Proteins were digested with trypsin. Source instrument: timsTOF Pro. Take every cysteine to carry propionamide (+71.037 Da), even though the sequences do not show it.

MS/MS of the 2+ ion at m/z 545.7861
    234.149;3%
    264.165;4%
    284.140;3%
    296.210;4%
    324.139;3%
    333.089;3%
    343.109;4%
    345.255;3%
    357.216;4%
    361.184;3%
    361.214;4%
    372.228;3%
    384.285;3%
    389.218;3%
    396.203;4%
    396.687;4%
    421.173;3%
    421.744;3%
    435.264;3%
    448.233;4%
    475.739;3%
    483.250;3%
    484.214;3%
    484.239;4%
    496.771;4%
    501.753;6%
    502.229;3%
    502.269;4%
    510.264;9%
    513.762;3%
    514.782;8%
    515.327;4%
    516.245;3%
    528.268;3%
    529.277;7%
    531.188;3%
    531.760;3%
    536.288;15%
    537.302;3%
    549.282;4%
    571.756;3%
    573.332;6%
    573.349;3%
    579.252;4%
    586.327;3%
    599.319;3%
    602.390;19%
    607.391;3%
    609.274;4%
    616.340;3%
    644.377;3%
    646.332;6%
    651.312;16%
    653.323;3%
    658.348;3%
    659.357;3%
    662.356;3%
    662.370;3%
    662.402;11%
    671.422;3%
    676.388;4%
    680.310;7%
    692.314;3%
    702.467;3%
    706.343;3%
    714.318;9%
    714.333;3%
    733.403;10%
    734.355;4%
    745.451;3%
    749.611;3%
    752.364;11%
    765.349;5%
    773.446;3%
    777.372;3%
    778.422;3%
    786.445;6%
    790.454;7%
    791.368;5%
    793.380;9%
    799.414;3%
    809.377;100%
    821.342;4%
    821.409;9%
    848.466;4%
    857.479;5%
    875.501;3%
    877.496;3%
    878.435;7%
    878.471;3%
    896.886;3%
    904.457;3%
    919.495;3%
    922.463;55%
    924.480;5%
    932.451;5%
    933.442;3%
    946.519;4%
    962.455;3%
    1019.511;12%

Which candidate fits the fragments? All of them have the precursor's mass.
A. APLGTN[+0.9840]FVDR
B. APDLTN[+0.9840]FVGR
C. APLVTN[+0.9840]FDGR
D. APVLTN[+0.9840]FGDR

APLGTN[+0.9840]FVDR, listed as A.

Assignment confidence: very strong, 99%
Peak identities:
- y_3, 389.22
- y_7-NH3 2+, 396.69
- int. GTN[+0.9840]F, 421.17
- int. PLGTN[+0.9840], 484.24
- y_9-NH3 2+, 501.75
- y_9 2+, 510.26
- y_4, 536.29
- y_5, 651.31
- y_6-H2O, 734.36
- y_6, 752.36
- y_7-H2O, 791.37
- y_7, 809.38
- y_8-H2O, 904.46
- y_8, 922.46
- y_9, 1019.51